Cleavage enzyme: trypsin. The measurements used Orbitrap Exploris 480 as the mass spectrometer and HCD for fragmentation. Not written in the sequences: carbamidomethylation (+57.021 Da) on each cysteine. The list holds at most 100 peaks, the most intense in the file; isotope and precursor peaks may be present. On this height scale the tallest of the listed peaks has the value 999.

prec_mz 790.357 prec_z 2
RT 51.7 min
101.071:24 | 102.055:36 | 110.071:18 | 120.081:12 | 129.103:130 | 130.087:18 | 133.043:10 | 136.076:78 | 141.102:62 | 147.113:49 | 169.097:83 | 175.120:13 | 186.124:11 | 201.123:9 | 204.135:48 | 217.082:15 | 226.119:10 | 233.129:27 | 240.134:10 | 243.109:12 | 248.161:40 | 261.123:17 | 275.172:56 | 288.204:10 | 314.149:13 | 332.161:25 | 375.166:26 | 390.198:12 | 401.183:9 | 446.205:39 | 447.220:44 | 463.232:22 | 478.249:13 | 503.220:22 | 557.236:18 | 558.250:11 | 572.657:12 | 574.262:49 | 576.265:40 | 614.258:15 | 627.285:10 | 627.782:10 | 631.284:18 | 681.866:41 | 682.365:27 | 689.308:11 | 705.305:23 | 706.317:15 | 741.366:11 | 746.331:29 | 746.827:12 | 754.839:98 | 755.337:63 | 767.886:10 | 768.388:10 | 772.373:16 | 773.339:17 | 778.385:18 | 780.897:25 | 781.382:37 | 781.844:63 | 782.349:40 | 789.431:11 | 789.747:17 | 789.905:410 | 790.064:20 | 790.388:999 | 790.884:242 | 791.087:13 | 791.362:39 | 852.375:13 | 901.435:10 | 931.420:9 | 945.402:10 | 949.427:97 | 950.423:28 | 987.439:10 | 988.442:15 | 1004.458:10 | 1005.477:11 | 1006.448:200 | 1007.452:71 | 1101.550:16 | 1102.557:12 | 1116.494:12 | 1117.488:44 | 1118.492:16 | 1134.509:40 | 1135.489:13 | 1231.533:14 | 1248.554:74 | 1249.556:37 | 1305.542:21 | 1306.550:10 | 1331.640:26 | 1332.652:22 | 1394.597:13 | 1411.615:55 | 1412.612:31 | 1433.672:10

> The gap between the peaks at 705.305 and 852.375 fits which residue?
Here the gap is 147.070, a match for phenylalanine (F) with its residue mass of 147.068.

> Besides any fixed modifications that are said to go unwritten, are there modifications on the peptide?
None.

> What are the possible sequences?
APYNQGPFEEGDAGK
Assignment confidence: 99%

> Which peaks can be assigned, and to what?
101.071 Q immonium | 102.055 E immonium | 120.081 F immonium | 129.103 y1-18 | 130.087 y1-17 | 136.076 Y immonium | 141.102 a2 | 147.113 y1 | 169.097 b2 | 186.124 y2-18 | 204.135 y2 | 233.129 int(PY-28) | 243.109 int(NQ) | 261.123 int(PY) | 275.172 y3 | 314.149 b3-18 | 332.161 b3 | 375.166 int(PYN) | 390.198 y4 | 446.205 b4 | 447.220 y5 | 557.236 b5-17 | 558.250 y6-18 | 574.262 b5 | 576.265 y6 | 614.258 b6-17 | 631.284 b6 | 705.305 y7 | 746.331 y14-17^2+ | 746.827 y14-17^2+ isotope | 754.839 y14^2+ | 755.337 y14^2+ isotope | 781.844 parent-17^2+ | 782.349 parent-17^2+ isotope | 852.375 y8 | 931.420 y9-18 | 949.427 y9 | 950.423 y9 isotope | 988.442 y10-18 | 1004.458 b9 | 1006.448 y10 | 1007.452 y10 isotope | 1116.494 y11-18 | 1117.488 y11-17 | 1118.492 y11-17 isotope | 1134.509 y11 | 1231.533 y12-17 | 1248.554 y12 | 1249.556 y12 isotope | 1305.542 b12 | 1306.550 b12 isotope | 1394.597 y13-17 | 1411.615 y13 | 1412.612 y13 isotope

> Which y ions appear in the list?
y1, y2, y3, y4, y5, y6, y7, y8, y9, y10, y11, y12, y13 and y14.

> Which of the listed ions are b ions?
b2, b3, b4, b5, b6, b9 and b12.

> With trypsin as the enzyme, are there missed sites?
Count: 0.

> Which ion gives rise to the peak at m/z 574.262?
For m/z 574.262, the assignment is b5: the first 5 residues (APYNQ), charge 1+.